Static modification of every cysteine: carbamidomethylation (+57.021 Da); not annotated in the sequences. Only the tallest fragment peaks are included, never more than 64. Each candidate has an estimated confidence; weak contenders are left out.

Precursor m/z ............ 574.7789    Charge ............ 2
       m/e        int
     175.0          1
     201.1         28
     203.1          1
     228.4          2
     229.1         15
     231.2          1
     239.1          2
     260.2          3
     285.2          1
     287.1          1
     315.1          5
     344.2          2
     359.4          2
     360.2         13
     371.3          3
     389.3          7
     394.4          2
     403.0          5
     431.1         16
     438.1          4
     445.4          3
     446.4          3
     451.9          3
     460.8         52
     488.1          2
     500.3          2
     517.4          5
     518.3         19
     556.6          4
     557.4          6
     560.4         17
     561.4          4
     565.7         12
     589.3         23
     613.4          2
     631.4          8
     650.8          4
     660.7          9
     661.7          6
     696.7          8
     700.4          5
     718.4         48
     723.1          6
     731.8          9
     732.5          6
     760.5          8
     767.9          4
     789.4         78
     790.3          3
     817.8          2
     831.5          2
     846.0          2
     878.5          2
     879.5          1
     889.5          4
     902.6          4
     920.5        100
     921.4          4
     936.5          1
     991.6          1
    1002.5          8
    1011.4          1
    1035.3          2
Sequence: DIMAEAEELK (prob. 99%)
Modifications: none
Chemical formula: C48H81N11O19S
Calculated mass: 1147.5431 Da
Bonds covered: 9 of 9
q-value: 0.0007
Source protein: L-lactate dehydrogenase 1 (ldh1, A6QDL6)
Location: 308-317
Taxon: Staphylococcus aureus
Fragment ions: 920.5 y(8), 789.4 y(7), 460.8 y(8)^2+, 718.4 y(6), 201.1 a(2), 589.3 y(5), 518.3 y(4), 560.4 b(5), 431.1 b(4), 229.1 b(2), 360.2 b(3), 565.7 prec-H2O^2+, 1002.5 b(9), 760.5 b(7), 631.4 b(6), 389.3 y(3), 700.4 y(6)-H2O, 517.4 y(9)^2+, 561.4 b(5) iso1, 889.5 b(8), 921.4 y(8) iso1, 371.3 y(3)-H2O, 790.3 y(7) iso1, 260.2 y(2), 500.3 y(4)-H2O, 613.4 b(6)-H2O

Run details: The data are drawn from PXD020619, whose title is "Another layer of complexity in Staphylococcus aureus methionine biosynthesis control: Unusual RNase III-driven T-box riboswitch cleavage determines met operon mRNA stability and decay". Sample: Staphylococcus aureus subsp. aureus str. Newman. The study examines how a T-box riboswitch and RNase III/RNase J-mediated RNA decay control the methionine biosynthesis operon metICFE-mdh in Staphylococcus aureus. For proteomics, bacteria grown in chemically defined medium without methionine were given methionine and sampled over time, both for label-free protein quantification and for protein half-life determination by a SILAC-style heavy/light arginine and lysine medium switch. The sample: strain: Newman; material: cells; medium: chemically defined medium without methionine; treatment: methionine addition after methionine deprivation; dose: 10 mM methionine. Proteins were proteolysed with trypsin. Fragment tolerance: 0.5 m/z.